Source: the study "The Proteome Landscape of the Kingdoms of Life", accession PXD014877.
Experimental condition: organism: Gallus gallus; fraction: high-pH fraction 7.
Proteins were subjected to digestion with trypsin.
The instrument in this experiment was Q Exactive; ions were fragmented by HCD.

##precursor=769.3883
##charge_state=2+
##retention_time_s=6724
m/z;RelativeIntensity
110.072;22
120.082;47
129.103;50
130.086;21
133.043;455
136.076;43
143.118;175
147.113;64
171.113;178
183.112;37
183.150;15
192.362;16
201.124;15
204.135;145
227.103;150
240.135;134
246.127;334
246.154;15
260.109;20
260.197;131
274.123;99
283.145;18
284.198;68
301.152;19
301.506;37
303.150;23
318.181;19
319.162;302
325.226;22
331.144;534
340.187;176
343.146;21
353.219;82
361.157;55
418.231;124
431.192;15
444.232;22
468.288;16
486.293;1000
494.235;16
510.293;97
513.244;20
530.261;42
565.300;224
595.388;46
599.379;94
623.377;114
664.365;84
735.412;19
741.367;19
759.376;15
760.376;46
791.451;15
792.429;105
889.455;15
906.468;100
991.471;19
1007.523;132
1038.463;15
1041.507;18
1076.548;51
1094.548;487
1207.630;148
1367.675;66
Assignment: AVC(cam)ISTNGAVFVN(deam)GK, probability 99%
Mods: carbamidomethylation on C3 and deamidation on N13; Formula: C66H108N18O22S; Calculated mass: 1536.7606 Da; Matched intensity: 63%; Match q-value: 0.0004; Order not fixed by the main ion series: A1-V2
Annotation: y1 (147.113) | y2 (204.135) | y3 (319.162) | y4 (418.231) | y5 (565.300) | y6 (664.365) | y7 (735.412) | y8 (792.429) | y9 (906.468) | y10 (1007.523) | y11 (1094.548) | y12 (1207.630) | y13 (1367.675) | b2 (171.113) | b3 (331.144) | b4 (444.232) | y1-H2O (129.103) | y1-NH3 (130.086) | y3-H2O (301.152) | y9-NH3 (889.455) | y11-H2O (1076.548) | b5-H2O (513.244) | a2 (143.118) | a3 (303.150) | parent-H2O++ (760.376) | int. IS-H2O (183.112) | int. IS (201.124) | int. C(cam)I-CO (246.127) | int. VC(cam) (260.109) | int. C(cam)I (274.123) | int. AVF (318.181) | int. C(cam)IS-H2O (343.146) | int. C(cam)IS (361.157) | imm F (120.082) | imm C(cam) (133.043)